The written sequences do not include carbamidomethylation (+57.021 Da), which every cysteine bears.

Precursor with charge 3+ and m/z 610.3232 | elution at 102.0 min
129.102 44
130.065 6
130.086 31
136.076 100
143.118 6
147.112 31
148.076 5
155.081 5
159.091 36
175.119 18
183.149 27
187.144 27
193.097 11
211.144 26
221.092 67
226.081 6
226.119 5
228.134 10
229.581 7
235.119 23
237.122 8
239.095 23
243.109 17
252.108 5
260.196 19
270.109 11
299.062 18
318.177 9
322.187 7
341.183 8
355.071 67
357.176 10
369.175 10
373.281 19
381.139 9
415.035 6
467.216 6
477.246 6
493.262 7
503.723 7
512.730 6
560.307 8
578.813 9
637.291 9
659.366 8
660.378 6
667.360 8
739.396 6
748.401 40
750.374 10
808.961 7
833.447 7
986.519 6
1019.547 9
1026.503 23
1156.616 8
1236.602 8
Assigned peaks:
m/z 129.10: y1-H2O
m/z 130.09: y1-NH3
m/z 136.08: immonium Y
m/z 147.11: y1
m/z 183.15: int(LP-CO)
m/z 187.14: y3^2
m/z 193.10: a2
m/z 211.14: int(LP)
m/z 221.09: b2
m/z 260.20: y2
m/z 373.28: y3
m/z 477.25: int(PLEH)
m/z 578.81: y10^2
m/z 739.40: y13-H2O^2
m/z 748.40: y13^2
m/z 833.45: y15^2
m/z 1019.55: y9
m/z 1156.62: y10
Interpretation: YGLPLEHSAQCTVLLK
Conf.: confident, 99%
Runners-up: none in contention
Formula: C82H133N21O24S; Precursor mass error: -4.1 ppm; Cleavages seen: 8 of 15; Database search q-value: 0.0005; Measured neutral mass: 1827.948 Da; Residues the ladder does not order: P4-E6, S8-V13

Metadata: Sampled organism(s): Caenorhabditis elegans. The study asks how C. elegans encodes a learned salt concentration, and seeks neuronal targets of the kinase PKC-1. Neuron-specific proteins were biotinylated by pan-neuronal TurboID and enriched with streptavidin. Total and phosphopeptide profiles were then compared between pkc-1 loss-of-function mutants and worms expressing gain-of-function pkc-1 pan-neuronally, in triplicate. Sample details: material: whole animals, neuronal proteins labelled by TurboID; genotype: pan-neuronal pkc-1(A160E) gain of function; pan-neuronal TurboID; time: young adult; extract: streptavidin-enriched proteins, total peptides. Digestion of the proteins employed trypsin. Spectra from Q Exactive HF, fragmentation method HCD.